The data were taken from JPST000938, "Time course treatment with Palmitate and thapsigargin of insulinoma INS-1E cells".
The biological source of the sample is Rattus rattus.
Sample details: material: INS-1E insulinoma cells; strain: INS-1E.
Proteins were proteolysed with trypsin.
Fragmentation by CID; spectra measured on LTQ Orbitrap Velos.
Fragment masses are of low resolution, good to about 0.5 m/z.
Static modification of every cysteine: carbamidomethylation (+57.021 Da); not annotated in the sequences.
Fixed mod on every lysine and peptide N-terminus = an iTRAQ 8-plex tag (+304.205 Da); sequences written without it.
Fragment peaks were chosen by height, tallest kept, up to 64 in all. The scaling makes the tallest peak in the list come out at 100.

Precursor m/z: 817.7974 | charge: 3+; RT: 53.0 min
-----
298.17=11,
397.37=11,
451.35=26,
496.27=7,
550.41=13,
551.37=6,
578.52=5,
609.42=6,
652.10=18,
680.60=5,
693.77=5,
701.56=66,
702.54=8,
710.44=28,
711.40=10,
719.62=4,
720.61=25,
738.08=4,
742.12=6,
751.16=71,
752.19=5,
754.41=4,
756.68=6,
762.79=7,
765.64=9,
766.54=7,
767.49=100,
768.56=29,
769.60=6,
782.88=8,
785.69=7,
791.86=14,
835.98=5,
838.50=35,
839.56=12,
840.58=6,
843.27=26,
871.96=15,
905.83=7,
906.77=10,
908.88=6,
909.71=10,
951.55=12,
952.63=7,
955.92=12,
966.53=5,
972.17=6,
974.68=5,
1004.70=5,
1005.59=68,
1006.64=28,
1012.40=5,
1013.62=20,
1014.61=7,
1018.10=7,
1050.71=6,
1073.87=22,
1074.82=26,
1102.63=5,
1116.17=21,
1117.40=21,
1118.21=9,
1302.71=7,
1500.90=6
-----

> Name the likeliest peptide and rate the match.
NELTSGVPAEVVIAGCVK
Match probability: 99%

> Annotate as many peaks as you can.
y4 at 767.49 | b12^2 at 751.16 | b7 at 1005.59 | b11^2 at 701.56 | y5 at 838.50 | y4 iso1 at 768.56 | b7 iso1 at 1006.64 | y3 at 710.44 | y1 at 451.35 | b14^2 at 843.27 | b10^2 at 652.10 | b15^2 at 871.96 | y2 at 550.41 | y6 at 951.55 | y5 iso1 at 839.56 | y3 iso1 at 711.40 | b10 at 1302.71 | b12 at 1500.90 | y7 at 1050.71 | y2 iso1 at 551.37 | b12-H2O^2 at 742.12 | b8 at 1102.63 | b9-H2O^2 at 578.52